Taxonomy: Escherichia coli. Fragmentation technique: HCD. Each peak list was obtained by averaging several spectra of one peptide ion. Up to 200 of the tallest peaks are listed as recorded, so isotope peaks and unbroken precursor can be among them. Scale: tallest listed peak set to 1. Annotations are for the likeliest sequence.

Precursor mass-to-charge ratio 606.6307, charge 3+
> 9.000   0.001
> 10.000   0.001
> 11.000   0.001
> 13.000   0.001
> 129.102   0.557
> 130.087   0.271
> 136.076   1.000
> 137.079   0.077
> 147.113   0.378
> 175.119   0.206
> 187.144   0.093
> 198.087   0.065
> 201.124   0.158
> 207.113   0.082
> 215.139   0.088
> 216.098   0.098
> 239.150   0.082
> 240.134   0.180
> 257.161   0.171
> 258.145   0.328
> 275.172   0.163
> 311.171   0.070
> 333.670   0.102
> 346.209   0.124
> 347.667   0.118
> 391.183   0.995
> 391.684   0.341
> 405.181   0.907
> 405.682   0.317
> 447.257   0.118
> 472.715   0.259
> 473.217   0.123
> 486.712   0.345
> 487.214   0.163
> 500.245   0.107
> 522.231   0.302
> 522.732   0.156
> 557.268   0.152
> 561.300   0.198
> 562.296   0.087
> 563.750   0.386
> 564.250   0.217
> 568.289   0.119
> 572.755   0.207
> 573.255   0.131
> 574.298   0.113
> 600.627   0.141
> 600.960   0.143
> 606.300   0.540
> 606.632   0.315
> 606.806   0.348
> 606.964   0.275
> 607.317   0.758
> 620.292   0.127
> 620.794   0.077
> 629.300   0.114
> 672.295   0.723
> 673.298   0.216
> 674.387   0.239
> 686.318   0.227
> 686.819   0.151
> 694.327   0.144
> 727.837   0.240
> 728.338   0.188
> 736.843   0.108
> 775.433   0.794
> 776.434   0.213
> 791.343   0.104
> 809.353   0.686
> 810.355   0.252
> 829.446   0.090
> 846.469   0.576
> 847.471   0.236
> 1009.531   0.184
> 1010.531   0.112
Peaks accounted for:
  147.113 y1 +K
  275.172 y2 +Q
  346.209 y3 +A
  447.257 y4 +T
  561.300 y5 +N
  674.387 y6 +L
  775.433 y7 +T
  846.469 y8 +A
  1009.531 y9 +Y
  568.289 y15+++
  500.245 b4
  557.268 b5 +G
  672.295 b6 +D
  809.353 b7 +H
  405.181 b7++
  486.712 b8++ +Y
  522.231 b9++ +A
  572.755 b10++ +T
  629.300 b11++ +L
  686.318 b12++ +N
  736.843 b13++ +T
  129.102 y1-H2O
  130.087 y1-NH3
  257.161 y2-H2O
  258.145 y2-NH3
  829.446 y8-NH3
  791.343 b7-H2O
  563.750 b10-H2O++
  620.292 b11-H2O++
  727.837 b13-H2O++
  201.124 a2
  600.627 parent-H2O+++
  606.632 parent+++
  187.144 int TL-CO
  198.087 int NT-H2O
  215.139 int TL
  216.098 int NT
  473.217 int HYAT
  136.076 immonium Y
  137.079 immonium Y M+1
  405.682 b7++ M+1
  487.214 b8++ M+1
  522.732 b9++ M+1
  562.296 y5 M+1
  564.250 b10-H2O++ M+1
  573.255 b10++ M+1
  600.960 parent-H2O+++ M+1
  606.964 parent+++ M+1
  620.794 b11-H2O++ M+1
  673.298 b6 M+1
  686.819 b12++ M+1
  728.338 b13-H2O++ M+1
  776.434 y7 M+1
  810.355 b7 M+1
  847.471 y8 M+1
  1010.531 y9 M+1
ID: DLRDGDHYATLNTAQK [0.99]
Formula: C76H120N24O28
Explained intensity: 76%
Backbone bonds with an ion: 13 of 15
Species: Escherichia coli